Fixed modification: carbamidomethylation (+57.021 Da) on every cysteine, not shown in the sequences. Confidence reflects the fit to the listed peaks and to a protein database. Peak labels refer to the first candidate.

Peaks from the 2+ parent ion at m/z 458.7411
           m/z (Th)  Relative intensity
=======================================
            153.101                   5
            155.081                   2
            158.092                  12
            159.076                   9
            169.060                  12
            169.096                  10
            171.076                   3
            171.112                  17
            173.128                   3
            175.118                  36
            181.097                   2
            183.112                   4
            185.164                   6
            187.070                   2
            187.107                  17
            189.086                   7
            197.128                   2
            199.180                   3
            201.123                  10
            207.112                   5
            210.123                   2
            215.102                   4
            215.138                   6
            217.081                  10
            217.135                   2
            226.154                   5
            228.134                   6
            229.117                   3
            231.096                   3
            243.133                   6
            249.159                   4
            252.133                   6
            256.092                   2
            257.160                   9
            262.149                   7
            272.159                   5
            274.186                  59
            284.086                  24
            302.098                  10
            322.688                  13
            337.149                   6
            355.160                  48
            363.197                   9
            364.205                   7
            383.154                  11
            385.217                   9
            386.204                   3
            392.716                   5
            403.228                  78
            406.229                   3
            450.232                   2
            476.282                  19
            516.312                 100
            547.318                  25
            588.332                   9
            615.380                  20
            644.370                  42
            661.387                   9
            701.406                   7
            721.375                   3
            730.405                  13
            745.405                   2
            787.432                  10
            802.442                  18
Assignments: y1-NH3 (158.092), a2 (159.076), b2-H2O (169.060), y1 (175.118), b2 (187.070), int(DV-CO) (187.107), int(EV-CO) (201.123), int(DV) (215.102), int(IE-CO) (215.138), int(EV) (229.117), int(IE) (243.133), y2-NH3 (257.160), y2 (274.186), b3-H2O (284.086), b3 (302.098), b4-H2O (383.154), y3-H2O (385.217), y3-NH3 (386.204), y3 (403.228), y4 (516.312), y5 (615.380), y6 (730.405), y7 (787.432)
Candidate peptides:
* EGDVIEVR - 99%
Modifications: none
Chemical formula: C38H65N11O15
Monoisotopic mass: 915.4662 Da
Mass error: +1.6 ppm
Matched intensity: 57%
Bond coverage: 7 of 7
Measured neutral mass: 915.468 Da
Order not fixed by the main ion series: none

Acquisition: The peptides come from proteins digested with trypsin. Note that the instrument was Q Exactive.